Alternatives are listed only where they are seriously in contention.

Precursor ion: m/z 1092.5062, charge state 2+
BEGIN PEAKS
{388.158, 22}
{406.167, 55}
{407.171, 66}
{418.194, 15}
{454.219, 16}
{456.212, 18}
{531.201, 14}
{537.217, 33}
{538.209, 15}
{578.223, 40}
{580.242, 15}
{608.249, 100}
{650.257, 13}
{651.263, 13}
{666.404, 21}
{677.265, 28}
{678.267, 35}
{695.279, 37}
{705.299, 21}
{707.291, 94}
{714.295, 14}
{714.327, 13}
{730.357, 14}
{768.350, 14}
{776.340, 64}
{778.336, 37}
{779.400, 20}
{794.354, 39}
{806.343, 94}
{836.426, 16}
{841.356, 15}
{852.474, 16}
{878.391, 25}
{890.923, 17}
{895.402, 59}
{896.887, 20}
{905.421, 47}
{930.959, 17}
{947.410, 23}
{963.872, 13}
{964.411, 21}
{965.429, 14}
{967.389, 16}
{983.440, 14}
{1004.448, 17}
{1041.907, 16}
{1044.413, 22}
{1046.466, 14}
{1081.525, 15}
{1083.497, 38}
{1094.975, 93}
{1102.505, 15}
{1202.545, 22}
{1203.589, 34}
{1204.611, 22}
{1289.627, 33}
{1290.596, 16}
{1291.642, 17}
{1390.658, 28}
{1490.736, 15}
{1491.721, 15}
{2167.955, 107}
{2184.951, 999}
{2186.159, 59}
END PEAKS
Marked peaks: b3-H2O = 388.158; b3 = 406.167; b4 = 537.217; b5 = 608.249; b6-H2O = 677.265; b6-NH3 = 678.267; b6 = 695.279; y6 = 707.291; b7-H2O = 776.340; b7 = 794.354; y7 = 806.343; b8 = 895.402; y8 = 905.421; b9-H2O = 964.411; precursor-H2O²⁺ = 1083.497; y12 = 1289.627; y13 = 1390.658
Putative peptide: NYQMASVTSPSLVVEC[Carbamidomethyl]GGER
Reliability: strong
Competing matches: none found
Mods: carbamidomethylation on C16; Molecular formula: C90H146N26O33S2; Theoretical neutral mass: 2182.9987 Da; Backbone bonds with an ion: 9 of 19; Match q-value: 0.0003; Protein match: Myoferlin (Myof, Q69ZN7); Order not shown by the fragments: N1-Q3, S9-L12, E15-R20

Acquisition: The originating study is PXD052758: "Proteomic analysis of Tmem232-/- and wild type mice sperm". This one is from Mus musculus. Sample details: material: sperm from caudal epididymis; time: 8 weeks old; multiplexed genotypes: Tmem232 knockout and wild type. The sample was digested using trypsin. Spectrometer: timsTOF Pro. Multiply charged fragments may be listed at their singly charged m/z, since the data were charge-deconvoluted.